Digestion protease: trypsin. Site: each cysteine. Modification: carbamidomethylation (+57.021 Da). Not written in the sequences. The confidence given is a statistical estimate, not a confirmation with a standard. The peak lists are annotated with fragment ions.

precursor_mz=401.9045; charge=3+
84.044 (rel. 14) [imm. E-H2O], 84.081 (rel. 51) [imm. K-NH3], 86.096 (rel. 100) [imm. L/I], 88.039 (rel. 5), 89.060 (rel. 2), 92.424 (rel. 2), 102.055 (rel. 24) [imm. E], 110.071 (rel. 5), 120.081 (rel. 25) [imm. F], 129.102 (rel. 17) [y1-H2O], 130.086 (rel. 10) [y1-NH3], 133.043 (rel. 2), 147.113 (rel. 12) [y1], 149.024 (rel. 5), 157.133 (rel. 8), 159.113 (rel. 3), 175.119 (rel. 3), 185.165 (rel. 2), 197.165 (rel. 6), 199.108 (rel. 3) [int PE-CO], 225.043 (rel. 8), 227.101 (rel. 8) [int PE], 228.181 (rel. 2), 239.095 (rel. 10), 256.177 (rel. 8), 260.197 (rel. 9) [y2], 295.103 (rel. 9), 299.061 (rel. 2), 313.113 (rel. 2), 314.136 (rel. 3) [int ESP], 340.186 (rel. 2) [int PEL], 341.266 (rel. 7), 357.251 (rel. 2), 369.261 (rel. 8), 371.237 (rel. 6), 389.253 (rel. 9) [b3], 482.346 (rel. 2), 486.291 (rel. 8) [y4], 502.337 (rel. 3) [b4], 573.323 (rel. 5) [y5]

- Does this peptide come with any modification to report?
  No modification to report.

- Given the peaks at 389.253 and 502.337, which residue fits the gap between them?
  The residue matching the gap of 113.084 is leucine or isoleucine (L/I), residue mass 113.084.

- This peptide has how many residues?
  The peptide is 10 residues long.

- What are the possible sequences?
  KFLLESPELK (confident, 99%)